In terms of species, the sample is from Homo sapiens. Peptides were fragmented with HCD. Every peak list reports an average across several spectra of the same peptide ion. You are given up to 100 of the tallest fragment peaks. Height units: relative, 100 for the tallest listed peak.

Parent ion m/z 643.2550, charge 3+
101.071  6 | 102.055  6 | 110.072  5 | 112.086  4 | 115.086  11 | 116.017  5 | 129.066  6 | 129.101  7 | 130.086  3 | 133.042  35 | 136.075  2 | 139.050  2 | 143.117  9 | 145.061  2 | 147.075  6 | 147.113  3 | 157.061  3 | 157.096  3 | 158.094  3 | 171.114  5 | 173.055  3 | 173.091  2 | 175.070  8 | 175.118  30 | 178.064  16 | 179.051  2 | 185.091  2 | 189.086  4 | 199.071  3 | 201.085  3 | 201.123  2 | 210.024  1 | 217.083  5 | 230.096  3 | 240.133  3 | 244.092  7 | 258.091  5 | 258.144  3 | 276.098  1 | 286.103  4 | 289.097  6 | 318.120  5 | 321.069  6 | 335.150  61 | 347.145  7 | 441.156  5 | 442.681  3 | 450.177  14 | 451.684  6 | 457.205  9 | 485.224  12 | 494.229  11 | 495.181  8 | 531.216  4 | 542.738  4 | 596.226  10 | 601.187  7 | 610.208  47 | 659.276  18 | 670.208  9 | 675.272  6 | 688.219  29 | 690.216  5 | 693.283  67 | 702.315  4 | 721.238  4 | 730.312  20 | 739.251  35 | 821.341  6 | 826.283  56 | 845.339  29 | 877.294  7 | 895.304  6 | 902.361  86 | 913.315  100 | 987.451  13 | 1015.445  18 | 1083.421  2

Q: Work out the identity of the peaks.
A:
mz,ion
101.071,internal GA-CO
102.055,Imm-E
112.086,Imm-R-NH3
129.066,internal GA
133.042,Imm-C(cam)
143.117,internal GL-CO
145.061,b2
147.075,internal SS-CO
157.061,internal SS-H2O
158.094,y1-NH3
171.114,internal GL
173.055,internal DG
175.070,internal SS
175.118,y1
189.086,internal SE-CO
199.071,internal SE-H2O
201.123,internal LS
217.083,internal SE
240.133,internal GLS-H2O
244.092,internal DGA
258.144,internal GLS
318.120,y2-NH3
335.150,y2
442.681,b10-H2O²⁺
450.177,y3
451.684,b10²⁺
531.216,b5
542.738,b12-H2O²⁺
610.208,y4
659.276,b7
702.315,a8
721.238,y5-H2O
730.312,b8
739.251,y5
826.283,y6
845.339,b9
895.304,y7-H2O
902.361,b10
913.315,y7
987.451,a11
1015.445,b11
1083.421,y9

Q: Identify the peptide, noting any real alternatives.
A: GSDRDGAADGLSSEC[Carbamidomethyl]DC[Carbamidomethyl]R - 99%